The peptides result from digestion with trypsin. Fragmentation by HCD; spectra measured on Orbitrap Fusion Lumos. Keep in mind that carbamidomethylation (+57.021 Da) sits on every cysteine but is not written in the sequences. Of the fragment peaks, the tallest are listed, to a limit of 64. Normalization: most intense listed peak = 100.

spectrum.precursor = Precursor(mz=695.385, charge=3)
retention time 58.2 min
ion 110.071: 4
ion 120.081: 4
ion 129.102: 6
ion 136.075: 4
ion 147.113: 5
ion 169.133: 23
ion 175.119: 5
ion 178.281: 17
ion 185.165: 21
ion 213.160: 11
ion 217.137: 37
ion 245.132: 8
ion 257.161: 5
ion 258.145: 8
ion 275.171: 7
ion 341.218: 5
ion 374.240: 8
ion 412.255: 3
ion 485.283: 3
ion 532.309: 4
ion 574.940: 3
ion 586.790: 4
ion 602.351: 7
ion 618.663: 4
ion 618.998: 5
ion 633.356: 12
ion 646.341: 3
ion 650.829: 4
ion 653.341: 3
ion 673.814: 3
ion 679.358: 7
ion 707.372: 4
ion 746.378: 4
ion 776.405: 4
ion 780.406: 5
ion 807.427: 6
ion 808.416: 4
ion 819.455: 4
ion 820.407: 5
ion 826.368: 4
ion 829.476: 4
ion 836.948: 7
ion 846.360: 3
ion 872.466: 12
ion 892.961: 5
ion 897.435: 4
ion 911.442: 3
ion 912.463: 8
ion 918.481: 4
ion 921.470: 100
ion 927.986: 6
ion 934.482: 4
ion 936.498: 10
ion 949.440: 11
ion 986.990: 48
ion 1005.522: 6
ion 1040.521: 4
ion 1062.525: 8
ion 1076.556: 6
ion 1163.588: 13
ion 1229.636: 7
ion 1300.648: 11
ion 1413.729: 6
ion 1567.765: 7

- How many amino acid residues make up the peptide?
  Its length is 19 residues.

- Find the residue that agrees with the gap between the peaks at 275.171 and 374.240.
  The step is 99.069; valine (V) has residue mass 99.068 and matches it.

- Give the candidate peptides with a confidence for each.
  VIQALAMKGDVENIEVVQK
Confidence: 99%

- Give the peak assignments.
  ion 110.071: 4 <?>
ion 120.081: 4 <?>
ion 129.102: 6 <y1-H2O+>
ion 136.075: 4 <?>
ion 147.113: 5 <y1+>
ion 169.133: 23 <?>
ion 175.119: 5 <?>
ion 178.281: 17 <?>
ion 185.165: 21 <a2+>
ion 213.160: 11 <b2+>
ion 217.137: 37 <?>
ion 245.132: 8 <?>
ion 257.161: 5 <y2-H2O+>
ion 258.145: 8 <y2-NH3+>
ion 275.171: 7 <y2+>
ion 341.218: 5 <b3+>
ion 374.240: 8 <y3+>
ion 412.255: 3 <b4+>
ion 485.283: 3 <?>
ion 532.309: 4 <?>
ion 574.940: 3 <?>
ion 586.790: 4 <?>
ion 602.351: 7 <y5+>
ion 618.663: 4 <?>
ion 618.998: 5 <?>
ion 633.356: 12 <?>
ion 646.341: 3 <?>
ion 650.829: 4 <?>
ion 653.341: 3 <?>
ion 673.814: 3 <?>
ion 679.358: 7 <?>
ion 707.372: 4 <?>
ion 746.378: 4 <?>
ion 776.405: 4 <?>
ion 780.406: 5 <y14++>
ion 807.427: 6 <?>
ion 808.416: 4 <?>
ion 819.455: 4 <?>
ion 820.407: 5 <?>
ion 826.368: 4 <?>
ion 829.476: 4 <y7+>
ion 836.948: 7 <y15++>
ion 846.360: 3 <?>
ion 872.466: 12 <y16++>
ion 892.961: 5 <?>
ion 897.435: 4 <?>
ion 911.442: 3 <?>
ion 912.463: 8 <?>
ion 918.481: 4 <?>
ion 921.470: 100 <?>
ion 927.986: 6 <y17-NH3++>
ion 934.482: 4 <?>
ion 936.498: 10 <y17++>
ion 949.440: 11 <?>
ion 986.990: 48 <?>
ion 1005.522: 6 <?>
ion 1040.521: 4 <?>
ion 1062.525: 8 <?>
ion 1076.556: 6 <?>
ion 1163.588: 13 <?>
ion 1229.636: 7 <y11+>
ion 1300.648: 11 <?>
ion 1413.729: 6 <?>
ion 1567.765: 7 <?>

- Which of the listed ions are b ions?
  b2, b3 and b4.

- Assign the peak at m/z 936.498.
  m/z 936.498: y17++, the last 17 residues (QALAMKGDVENIEVVQK), charge 2+.

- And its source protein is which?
  Leucine-rich PPR motif-containing protein, mitochondrial (LRPPRC, P42704), residues 1145 to 1163.